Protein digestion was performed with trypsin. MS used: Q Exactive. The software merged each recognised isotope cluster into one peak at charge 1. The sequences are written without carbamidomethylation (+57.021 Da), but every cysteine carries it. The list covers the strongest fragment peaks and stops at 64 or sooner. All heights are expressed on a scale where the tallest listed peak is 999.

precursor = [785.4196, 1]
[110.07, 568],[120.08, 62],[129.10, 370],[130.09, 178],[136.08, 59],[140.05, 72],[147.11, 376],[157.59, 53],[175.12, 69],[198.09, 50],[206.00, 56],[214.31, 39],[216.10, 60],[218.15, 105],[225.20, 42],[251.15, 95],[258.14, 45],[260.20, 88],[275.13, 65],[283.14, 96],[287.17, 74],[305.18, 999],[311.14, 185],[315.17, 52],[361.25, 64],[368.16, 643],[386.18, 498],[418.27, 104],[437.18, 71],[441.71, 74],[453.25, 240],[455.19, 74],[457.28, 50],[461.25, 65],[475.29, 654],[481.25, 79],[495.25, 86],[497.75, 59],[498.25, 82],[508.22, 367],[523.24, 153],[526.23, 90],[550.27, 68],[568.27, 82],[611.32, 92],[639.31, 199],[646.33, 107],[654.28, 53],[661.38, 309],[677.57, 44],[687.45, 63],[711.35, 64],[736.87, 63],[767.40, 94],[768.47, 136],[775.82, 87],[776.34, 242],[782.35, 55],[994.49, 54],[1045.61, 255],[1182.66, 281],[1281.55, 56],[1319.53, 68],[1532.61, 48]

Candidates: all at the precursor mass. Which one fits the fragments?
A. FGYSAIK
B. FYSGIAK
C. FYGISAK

It is C, FYGISAK. Matched b and y ions stand at 7 for A, 7 for B and 10 for C.

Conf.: 98%
Ions assigned: 147.11 = y1, 218.15 = y2, 305.18 = y3, 418.27 = y4, 475.29 = y5, 311.14 = b2, 368.16 = b3, 481.25 = b4, 568.27 = b5, 639.31 = b6, 129.10 = y1-18, 287.17 = y3-18, 457.28 = y5-18, 550.27 = b5-18, 283.14 = a2, 453.25 = a4, 611.32 = a6, 258.14 = int GIS, 120.08 = immonium F, 136.08 = immonium Y